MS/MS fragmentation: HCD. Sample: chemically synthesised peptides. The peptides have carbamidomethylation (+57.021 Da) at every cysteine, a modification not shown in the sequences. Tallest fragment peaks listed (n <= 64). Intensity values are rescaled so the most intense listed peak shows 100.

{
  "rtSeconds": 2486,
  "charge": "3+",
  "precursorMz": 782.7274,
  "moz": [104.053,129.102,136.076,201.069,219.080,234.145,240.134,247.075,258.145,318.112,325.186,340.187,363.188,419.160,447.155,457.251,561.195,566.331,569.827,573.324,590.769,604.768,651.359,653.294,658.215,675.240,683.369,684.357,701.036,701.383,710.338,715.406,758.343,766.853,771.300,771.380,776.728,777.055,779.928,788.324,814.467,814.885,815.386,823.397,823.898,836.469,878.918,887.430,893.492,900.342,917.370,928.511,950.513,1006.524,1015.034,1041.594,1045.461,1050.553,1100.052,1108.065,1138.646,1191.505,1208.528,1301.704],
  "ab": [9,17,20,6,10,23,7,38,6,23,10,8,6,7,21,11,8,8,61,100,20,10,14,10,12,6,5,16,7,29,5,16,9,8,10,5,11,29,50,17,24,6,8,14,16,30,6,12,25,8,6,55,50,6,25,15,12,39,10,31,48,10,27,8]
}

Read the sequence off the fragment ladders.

The precursor ion at m/z 782.7274 carries charge 3+, so its neutral mass is 2345.160 Da.

y-ion series, C-terminus onward, starting at 19.018 (water plus a proton):
y2 234.145: +215.127 = a gap consistent with K + S
y3 363.188: +129.043 = E
y5 573.324: +210.136 = a gap consistent with L/I + P
y6 701.383: +128.059 = Q
y7 814.467: +113.084 = L/I
y8 928.511: +114.044 = N
y9 1041.594: +113.083 = L/I
y10 1138.646: +97.052 = P
y11 1301.704: +163.058 = Y
MH+ minus the last y ion: 1044.46 = residues not identified by this step

b series, read from the N-terminus, beginning at a proton (1.007):
b2 247.075: +246.068 = a gap consistent with D + M
b3 318.112: +71.037 = A
b4 447.155: +129.043 = E
b5 561.195: +114.040 = N
b6 675.240: +114.045 = N
b7 788.324: +113.084 = L/I
b8 917.370: +129.046 = E
b9 1045.461: +128.091 = K
b10 1208.528: +163.067 = Y

These singly charged ions give only part of the sequence: <gap 246.068>AENNLEKYPLNLQ<gap 210.136>E<gap 215.127>. Each L may be isoleucine.

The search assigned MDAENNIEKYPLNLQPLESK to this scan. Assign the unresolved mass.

246.068 = MD (calculated 246.067)
210.136 = PL (calculated 210.137)
215.127 = SK (calculated 215.127)
Peptide mass: 2345.157 Da (calculated).

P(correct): 99%
Fragment matches: 104.053 Imm-M, 129.102 y1-H2O, 136.076 Imm-Y, 219.080 a2, 234.145 y2, 240.134 internal EK-H2O, 247.075 b2, 258.145 internal EK, 318.112 b3, 325.186 internal PLN, 340.187 internal PLE, 363.188 y3, 419.160 a4, 447.155 b4, 561.195 b5, 566.331 internal PLNLQ, 569.827 y10^2, 573.324 y5, 604.768 b10^2, 651.359 y11^2, 653.294 b11^2, 658.215 b6-NH3, 675.240 b6, 683.369 y6-H2O, 684.357 y6-NH3, 701.383 y6, 715.406 y12^2, 758.343 b13-NH3^2, 766.853 b13^2, 771.300 b7-NH3, 776.728 prec-H2O^3, 777.055 prec-NH3^3, 779.928 y13^2, 788.324 b7, 814.467 y7, 814.885 b14-NH3^2, 815.386 b14-NH3^2+i, 823.397 b14^2, 823.898 b14^2+i, 836.469 y14^2, 878.918 b15-NH3^2, 887.430 b15^2, 893.492 y15^2, 900.342 b8-NH3, 917.370 b8, 928.511 y8, 950.513 y16^2, 1006.524 y17-NH3^2, 1015.034 y17^2, 1041.594 y9, 1045.461 b9, 1050.553 y18^2, 1108.065 y19^2, 1138.646 y10, 1191.505 b10-NH3, 1208.528 b10, 1301.704 y11